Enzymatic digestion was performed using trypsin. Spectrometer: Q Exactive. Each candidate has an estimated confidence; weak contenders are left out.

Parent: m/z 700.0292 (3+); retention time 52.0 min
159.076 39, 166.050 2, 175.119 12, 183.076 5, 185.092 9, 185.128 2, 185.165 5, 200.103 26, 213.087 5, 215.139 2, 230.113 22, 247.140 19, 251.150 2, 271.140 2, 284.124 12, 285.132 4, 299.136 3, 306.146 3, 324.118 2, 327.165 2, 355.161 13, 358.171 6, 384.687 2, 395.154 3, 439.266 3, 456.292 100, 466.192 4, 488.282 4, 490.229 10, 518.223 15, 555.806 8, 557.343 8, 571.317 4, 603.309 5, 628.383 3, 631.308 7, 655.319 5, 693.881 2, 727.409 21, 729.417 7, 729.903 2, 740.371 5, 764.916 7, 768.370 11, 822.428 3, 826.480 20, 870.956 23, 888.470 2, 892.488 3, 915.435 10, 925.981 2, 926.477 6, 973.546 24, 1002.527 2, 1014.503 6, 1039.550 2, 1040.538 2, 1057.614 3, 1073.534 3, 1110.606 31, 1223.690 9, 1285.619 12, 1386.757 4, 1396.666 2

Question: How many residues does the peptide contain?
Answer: The peptide is 20 residues long.

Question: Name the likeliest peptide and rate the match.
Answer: SAAQPDAAYIHFVGVDPALR (confident, 99%)

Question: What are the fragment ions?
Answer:
y4: 456.29
b2: 159.08
y10: 1110.61
internal AQ: 200.10
y9: 973.55
y16++: 870.96
b3: 230.11
y7: 727.41
y8: 826.48
internal PDAAY: 518.22
internal PDAA: 355.16
internal PDA: 284.12
y1: 175.12
y11: 1223.69
internal PD-CO: 185.09
y10++: 555.81
y14++: 764.92
internal PDAAYI: 631.31
y17-NH3++: 926.48
b4: 358.17
internal PD: 213.09
internal HF: 285.13
y5: 571.32
y12: 1386.76
y15++: 822.43
y4-NH3: 439.27
internal AAY: 306.15
y12++: 693.88
internal IH: 251.15
internal AAQ: 271.14
y17-H2O++: 925.98
internal AL: 185.13

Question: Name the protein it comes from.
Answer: N-acetyltransferase domain-containing protein (FRAAL3741, Q0RJC8), residues 69 to 88.

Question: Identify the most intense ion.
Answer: The m/z 456.292 peak is y4, meaning the last 4 residues (PALR), charge 1+.

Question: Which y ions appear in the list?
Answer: y1, y4, y5, y7, y8, y9, y10, y11, y12, y14, y15 and y16.

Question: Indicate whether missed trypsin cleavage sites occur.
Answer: Zero missed sites.